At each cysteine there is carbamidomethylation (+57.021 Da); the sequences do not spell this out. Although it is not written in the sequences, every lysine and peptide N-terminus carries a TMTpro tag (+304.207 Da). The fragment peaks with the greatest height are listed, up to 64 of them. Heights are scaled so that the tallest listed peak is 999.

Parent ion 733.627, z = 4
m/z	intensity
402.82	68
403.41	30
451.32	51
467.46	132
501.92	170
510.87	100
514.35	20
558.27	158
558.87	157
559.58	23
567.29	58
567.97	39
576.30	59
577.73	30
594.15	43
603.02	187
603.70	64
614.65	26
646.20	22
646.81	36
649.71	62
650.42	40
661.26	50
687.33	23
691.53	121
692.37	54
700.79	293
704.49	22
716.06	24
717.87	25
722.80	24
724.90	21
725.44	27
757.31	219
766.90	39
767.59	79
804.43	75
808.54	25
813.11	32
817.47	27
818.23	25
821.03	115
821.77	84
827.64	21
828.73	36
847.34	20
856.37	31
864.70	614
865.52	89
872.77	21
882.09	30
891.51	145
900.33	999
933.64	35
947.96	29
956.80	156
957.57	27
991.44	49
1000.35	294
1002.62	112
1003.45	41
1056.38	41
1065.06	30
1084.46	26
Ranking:
1. TAVDLESLASQLTADLQEVSEDHR (0.99)
Modified residues: only the fixed ones
Matched intensity: 63%
Bonds covered: 9 of 23
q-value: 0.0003
Protein match: Retinol-binding protein 3 (Rbp3, P49194)
Residues: 673-696
Taxon: Mus musculus
Neutral mass: 2930.479 Da
Fragment assignments: 900.33 y16^2+ | 864.70 y15^2+ | 1000.35 y18^2+ | 700.79 y12^2+ | 757.31 y13^2+ | 603.02 b9^2+ | 558.27 b3-18 | 956.80 y17^2+ | 467.46 y12^3+ or b6^2+ | 691.53 b4 or y12-18^2+ | 821.03 y14^2+ | 1002.62 b7-18 | 510.87 b7^2+ | 804.43 b5 | 576.30 b3 | 1003.45 b7-18 isotope

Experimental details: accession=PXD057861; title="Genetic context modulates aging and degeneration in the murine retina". Species sampled: Mus musculus. Sample details: material: retina; mixed conditions: nine mouse strains at 4, 12 and 18 months, both sexes, plus pooled carrier channel. Digestion of the proteins employed trypsin. Data were collected with CID fragmentation on Orbitrap Eclipse. Fragment masses are of low resolution, good to about 0.5 m/z.